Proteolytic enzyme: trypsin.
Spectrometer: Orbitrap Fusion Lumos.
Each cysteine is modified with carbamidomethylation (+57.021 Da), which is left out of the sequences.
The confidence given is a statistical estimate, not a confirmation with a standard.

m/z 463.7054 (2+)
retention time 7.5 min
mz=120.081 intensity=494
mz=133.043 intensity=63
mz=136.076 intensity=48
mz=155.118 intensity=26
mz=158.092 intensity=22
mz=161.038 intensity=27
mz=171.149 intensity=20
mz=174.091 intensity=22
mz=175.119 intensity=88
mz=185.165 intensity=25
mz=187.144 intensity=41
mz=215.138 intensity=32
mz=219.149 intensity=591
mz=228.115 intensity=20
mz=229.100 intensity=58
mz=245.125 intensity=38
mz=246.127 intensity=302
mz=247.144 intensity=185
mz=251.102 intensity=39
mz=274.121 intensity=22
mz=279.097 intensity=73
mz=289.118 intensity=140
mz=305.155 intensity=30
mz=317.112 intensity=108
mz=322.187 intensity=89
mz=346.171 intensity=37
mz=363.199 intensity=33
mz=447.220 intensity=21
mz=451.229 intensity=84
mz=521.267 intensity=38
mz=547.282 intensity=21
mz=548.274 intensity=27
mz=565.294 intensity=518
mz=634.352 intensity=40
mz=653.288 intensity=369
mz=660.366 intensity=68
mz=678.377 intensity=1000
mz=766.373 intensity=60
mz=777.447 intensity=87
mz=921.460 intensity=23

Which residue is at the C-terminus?
R (arginine).

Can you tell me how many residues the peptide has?
It has 7 residues.

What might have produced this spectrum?
CLSDEFR (99%)

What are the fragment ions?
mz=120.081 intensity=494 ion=Imm-F
mz=133.043 intensity=63 ion=a1
mz=136.076 intensity=48 ion=?
mz=155.118 intensity=26 ion=?
mz=158.092 intensity=22 ion=y1-NH3
mz=161.038 intensity=27 ion=?
mz=171.149 intensity=20 ion=?
mz=174.091 intensity=22 ion=?
mz=175.119 intensity=88 ion=y1
mz=185.165 intensity=25 ion=?
mz=187.144 intensity=41 ion=?
mz=215.138 intensity=32 ion=?
mz=219.149 intensity=591 ion=?
mz=228.115 intensity=20 ion=?
mz=229.100 intensity=58 ion=?
mz=245.125 intensity=38 ion=?
mz=246.127 intensity=302 ion=a2
mz=247.144 intensity=185 ion=?
mz=251.102 intensity=39 ion=?
mz=274.121 intensity=22 ion=b2
mz=279.097 intensity=73 ion=?
mz=289.118 intensity=140 ion=?
mz=305.155 intensity=30 ion=?
mz=317.112 intensity=108 ion=?
mz=322.187 intensity=89 ion=y2
mz=346.171 intensity=37 ion=?
mz=363.199 intensity=33 ion=?
mz=447.220 intensity=21 ion=?
mz=451.229 intensity=84 ion=y3
mz=521.267 intensity=38 ion=?
mz=547.282 intensity=21 ion=?
mz=548.274 intensity=27 ion=?
mz=565.294 intensity=518 ion=?
mz=634.352 intensity=40 ion=?
mz=653.288 intensity=369 ion=y5
mz=660.366 intensity=68 ion=?
mz=678.377 intensity=1000 ion=?
mz=766.373 intensity=60 ion=y6
mz=777.447 intensity=87 ion=?
mz=921.460 intensity=23 ion=?

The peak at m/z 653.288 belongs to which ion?
The ion y5 accounts for m/z 653.288: the last 5 residues (SDEFR), charge 1+.